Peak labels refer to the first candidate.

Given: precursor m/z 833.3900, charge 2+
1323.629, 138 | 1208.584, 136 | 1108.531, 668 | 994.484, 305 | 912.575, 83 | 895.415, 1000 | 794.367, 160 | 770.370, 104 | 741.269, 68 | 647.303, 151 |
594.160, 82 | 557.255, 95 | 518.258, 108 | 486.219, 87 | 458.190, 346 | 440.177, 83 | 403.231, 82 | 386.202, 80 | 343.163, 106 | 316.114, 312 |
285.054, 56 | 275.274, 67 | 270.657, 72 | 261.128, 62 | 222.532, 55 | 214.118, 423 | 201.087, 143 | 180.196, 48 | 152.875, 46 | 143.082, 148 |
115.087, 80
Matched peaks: 403.231 = y3 | 518.258 = y4 | 647.303 = y5 | 794.367 = y6 | 895.415 = y7 | 994.484 = y8 | 1108.531 = y9 | 143.082 = b2 | 214.118 = b3 | 343.163 = b4 | 458.190 = b5 | 557.255 = b6 | 770.370 = b8 | 386.202 = y3-NH3 | 440.177 = b5-H2O | 115.087 = a2 | 201.087 = int(AE) | 316.114 = int(AED)
Best match: AAAEDVNVTFEDQQK with an M+1 precursor - moderate; AAAEDVN[+0.9840]VTFEDQQK - very low
Deamidation and a 13C precursor both add about 1 Da.
Protein: Prefoldin subunit 4 (PFDN4, Q9NQP4)
Residues: 8-22
Observed mass: 1664.765 Da (M+1 peak)

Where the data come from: The biological source of the sample is Homo sapiens. The digest was prepared with trypsin. The spectra were recorded with HCD fragmentation.